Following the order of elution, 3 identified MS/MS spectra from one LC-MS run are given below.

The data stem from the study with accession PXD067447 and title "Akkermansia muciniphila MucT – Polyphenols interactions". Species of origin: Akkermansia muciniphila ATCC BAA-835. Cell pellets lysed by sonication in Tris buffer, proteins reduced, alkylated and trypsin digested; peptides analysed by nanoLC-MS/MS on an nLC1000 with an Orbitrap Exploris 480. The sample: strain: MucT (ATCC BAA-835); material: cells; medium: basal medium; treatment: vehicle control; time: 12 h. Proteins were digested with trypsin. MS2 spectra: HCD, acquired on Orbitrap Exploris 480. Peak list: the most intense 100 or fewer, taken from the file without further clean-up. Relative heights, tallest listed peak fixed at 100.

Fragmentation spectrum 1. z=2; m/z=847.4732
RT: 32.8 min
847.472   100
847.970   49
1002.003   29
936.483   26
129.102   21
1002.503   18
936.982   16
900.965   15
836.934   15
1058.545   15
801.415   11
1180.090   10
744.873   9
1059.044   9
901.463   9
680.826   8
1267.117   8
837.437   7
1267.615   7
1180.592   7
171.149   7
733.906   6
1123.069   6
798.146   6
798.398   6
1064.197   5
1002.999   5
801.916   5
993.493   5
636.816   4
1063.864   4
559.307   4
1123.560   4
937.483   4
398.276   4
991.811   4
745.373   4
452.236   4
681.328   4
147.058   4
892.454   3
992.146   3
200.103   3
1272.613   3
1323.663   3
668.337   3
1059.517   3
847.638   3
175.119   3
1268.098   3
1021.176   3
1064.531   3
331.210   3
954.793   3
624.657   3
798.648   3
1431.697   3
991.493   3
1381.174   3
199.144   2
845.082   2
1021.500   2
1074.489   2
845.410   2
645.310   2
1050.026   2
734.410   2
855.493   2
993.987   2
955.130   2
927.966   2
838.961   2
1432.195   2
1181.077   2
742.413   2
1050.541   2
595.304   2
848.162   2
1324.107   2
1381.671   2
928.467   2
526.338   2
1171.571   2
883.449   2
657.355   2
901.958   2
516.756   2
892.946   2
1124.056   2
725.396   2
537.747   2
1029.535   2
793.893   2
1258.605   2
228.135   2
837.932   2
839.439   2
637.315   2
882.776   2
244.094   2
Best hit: INPAAVEVLLDNNRR
Match confidence: probable, 90%
Matched intensity: 28%; Measured neutral mass: 1692.932 Da; Order not shown by the fragments: I1-N2, P3-D11, N12-R14
Annotation: y1 at 175.12; b2 at 228.14; y4 at 559.31; y13-NH3^2+ at 725.40; y13^2+ at 733.91; y13^2+ isotope at 734.41; prec-NH3^2+ at 838.96; prec^2+ at 847.47; prec^2+ isotope at 847.97

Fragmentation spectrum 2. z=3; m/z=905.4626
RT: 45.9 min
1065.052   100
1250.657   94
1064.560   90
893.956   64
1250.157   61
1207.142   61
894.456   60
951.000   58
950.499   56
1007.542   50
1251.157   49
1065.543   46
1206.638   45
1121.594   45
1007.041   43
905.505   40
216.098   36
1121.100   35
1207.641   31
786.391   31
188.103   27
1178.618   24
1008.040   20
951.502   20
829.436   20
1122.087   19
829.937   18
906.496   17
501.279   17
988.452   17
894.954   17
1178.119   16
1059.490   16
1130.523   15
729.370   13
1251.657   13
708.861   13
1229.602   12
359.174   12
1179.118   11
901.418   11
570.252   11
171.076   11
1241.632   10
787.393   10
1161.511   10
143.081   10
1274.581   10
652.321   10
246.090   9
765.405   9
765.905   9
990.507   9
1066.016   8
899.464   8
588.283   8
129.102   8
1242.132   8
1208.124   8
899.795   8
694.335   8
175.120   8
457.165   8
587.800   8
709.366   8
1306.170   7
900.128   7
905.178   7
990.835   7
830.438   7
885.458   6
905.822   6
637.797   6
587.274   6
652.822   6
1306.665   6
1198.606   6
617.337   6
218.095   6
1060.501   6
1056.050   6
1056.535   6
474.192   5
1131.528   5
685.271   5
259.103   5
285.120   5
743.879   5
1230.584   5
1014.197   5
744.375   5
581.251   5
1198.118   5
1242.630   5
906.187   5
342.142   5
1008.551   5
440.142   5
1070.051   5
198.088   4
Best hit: NTSGNLDLIEQLIENTRGESQQVR
Match confidence: secure, 99%
Matched intensity: 57%; Measured neutral mass: 2713.366 Da; Order not shown by the fragments: N1-T2, N15-E19, S20-V23
Annotation: y1 at 175.12; a2 at 188.10; b2-H2O at 198.09; b2 at 216.10; int(SGN) at 259.10; b3-H2O at 285.12; b4-H2O at 342.14; b5-NH3 at 457.17; b5 at 474.19; b6-NH3 at 570.25; b6 at 587.27; y10^2+ at 587.80; y5 at 617.34; y11^2+ at 652.32; y11^2+ isotope at 652.82; y12^2+ at 708.86; y12^2+ isotope at 709.37; y13^2+ at 765.41; y13^2+ isotope at 765.91; y14^2+ at 829.44; y14^2+ isotope at 829.94; y14^2+ 2nd isotope at 830.44; y15^2+ at 893.96; y15^2+ isotope at 894.46; y15^2+ 2nd isotope at 894.95; prec-H2O^3+ at 899.46; prec-H2O^3+ isotope at 899.80; prec-H2O^3+ 2nd isotope at 900.13; y16^2+ at 950.50; y16^2+ isotope at 951.00; y16^2+ 2nd isotope at 951.50; y17^2+ at 1007.04; y17^2+ isotope at 1007.54; y17^2+ 2nd isotope at 1008.04; y18-NH3^2+ at 1056.05; y18^2+ at 1064.56; y19^2+ at 1121.10; y19^2+ isotope at 1121.59; y19^2+ 2nd isotope at 1122.09; y20^2+ at 1178.12; y20^2+ isotope at 1178.62; y20^2+ 2nd isotope at 1179.12; y21-NH3^2+ at 1198.12; y21^2+ at 1206.64; y21^2+ isotope at 1207.14; y21^2+ 2nd isotope at 1207.64; y22-NH3^2+ at 1241.63; y22-NH3^2+ isotope at 1242.13; y22-NH3^2+ 2nd isotope at 1242.63
Looks chimeric with: NMITGAAQMDGAILVVAASDGPMPQTR (3+), giving b2 at 246.09; b3 at 359.17; y4 at 501.28; b6 at 588.28; y6 at 729.37; y7 at 786.39; y8 at 901.42; y9 at 988.45; y10 at 1059.49; y11 at 1130.52; b12 at 1161.51; y12 at 1229.60; b13 at 1274.58

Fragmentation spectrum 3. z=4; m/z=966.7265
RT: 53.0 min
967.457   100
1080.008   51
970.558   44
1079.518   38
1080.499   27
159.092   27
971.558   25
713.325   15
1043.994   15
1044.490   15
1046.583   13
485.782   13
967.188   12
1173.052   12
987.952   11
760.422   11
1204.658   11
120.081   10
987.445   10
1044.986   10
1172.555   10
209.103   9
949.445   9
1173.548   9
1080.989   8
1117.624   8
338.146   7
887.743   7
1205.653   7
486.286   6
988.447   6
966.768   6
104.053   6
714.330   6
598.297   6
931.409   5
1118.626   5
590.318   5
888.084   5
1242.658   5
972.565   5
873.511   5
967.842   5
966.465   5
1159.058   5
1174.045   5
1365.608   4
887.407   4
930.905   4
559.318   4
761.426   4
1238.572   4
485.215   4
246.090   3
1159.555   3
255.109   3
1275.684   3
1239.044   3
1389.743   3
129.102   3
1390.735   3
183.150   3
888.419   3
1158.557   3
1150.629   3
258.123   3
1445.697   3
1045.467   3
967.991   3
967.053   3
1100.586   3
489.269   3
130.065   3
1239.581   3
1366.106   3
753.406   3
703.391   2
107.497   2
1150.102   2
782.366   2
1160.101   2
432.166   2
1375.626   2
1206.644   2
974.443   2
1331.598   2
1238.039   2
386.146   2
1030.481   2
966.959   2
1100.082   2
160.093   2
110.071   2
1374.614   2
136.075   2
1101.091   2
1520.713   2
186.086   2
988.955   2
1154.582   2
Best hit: AHEFLDPDAEGVTHPDELLAWMNASFPLGLTAEAAK
Match confidence: probable, 90%
Matched intensity: 57%; Measured neutral mass: 3862.877 Da; Order not shown by the fragments: A1-H2, P7-E17, A32-K36
Annotation: imm. M at 104.05; imm. H at 110.07; imm. F at 120.08; y1-H2O at 129.10; imm. W at 159.09; imm. W isotope at 160.09; int(NA) at 186.09; b2 at 209.10; int(MN) at 246.09; int(AW) at 258.12; b3 at 338.15; b4 at 485.22; y10^2+ at 485.78; y10^2+ isotope at 486.29; y5 at 489.27; y11^2+ at 559.32; y6 at 590.32; b5 at 598.30; y7 at 703.39; b6 at 713.33; b6 isotope at 714.33; y8 at 760.42; y8 isotope at 761.43; y9 at 873.51; b24^3+ at 887.41; b24^3+ isotope at 887.74; b24^3+ 2nd isotope at 888.08; b24^3+ 3rd isotope at 888.42; b17^2+ at 930.91; b17^2+ isotope at 931.41; y10 at 970.56; y10 isotope at 971.56; y10 2nd isotope at 972.57; b18^2+ at 987.45; b18^2+ isotope at 987.95; b18^2+ 2nd isotope at 988.45; b18^2+ 3rd isotope at 988.96; b19^2+ at 1043.99; b19^2+ isotope at 1044.49; b19^2+ 2nd isotope at 1044.99; b20^2+ at 1079.52; y11 at 1117.62; y11 isotope at 1118.63; b21^2+ at 1172.56; b21^2+ isotope at 1173.05; b21^2+ 2nd isotope at 1173.55; b21^2+ 3rd isotope at 1174.05; y12 at 1204.66; y12 isotope at 1205.65; y13 at 1275.68; b25-NH3^2+ at 1365.61; b25-NH3^2+ isotope at 1366.11; y14 at 1389.74; y14 isotope at 1390.74